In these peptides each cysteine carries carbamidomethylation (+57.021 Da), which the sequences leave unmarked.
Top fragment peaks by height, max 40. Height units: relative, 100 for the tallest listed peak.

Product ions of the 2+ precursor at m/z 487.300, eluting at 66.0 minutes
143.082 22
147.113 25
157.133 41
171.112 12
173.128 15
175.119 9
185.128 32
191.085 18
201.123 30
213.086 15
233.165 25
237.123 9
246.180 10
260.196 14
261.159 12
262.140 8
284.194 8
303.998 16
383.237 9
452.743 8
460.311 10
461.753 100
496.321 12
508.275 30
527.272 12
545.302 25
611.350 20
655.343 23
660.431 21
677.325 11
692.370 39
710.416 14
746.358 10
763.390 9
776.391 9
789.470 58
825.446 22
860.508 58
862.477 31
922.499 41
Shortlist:
* IAESLSLLK: near certain
Modified residues: none
Chemical formula: C44H80N10O14
Matched intensity: 29%
Cleavages seen: 6 of 8
Protein match: Dynamin-like GTPase OPA1, mitochondrial (OPA1, A0A3Q1LJL3)
Position in protein: 172-180
Species: Bos taurus
What each peak is:
  147.113 y1
  157.133 a2
  185.128 b2
  260.196 y2
  460.311 y4
  660.431 y6
  789.470 y7
  860.508 y8

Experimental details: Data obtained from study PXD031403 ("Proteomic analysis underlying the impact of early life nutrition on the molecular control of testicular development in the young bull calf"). Source organism: Bos taurus. Experimental condition: material: testes parenchyma. Protein cleavage by trypsin. Fragmentation was carried out by HCD, with Q Exactive as the instrument.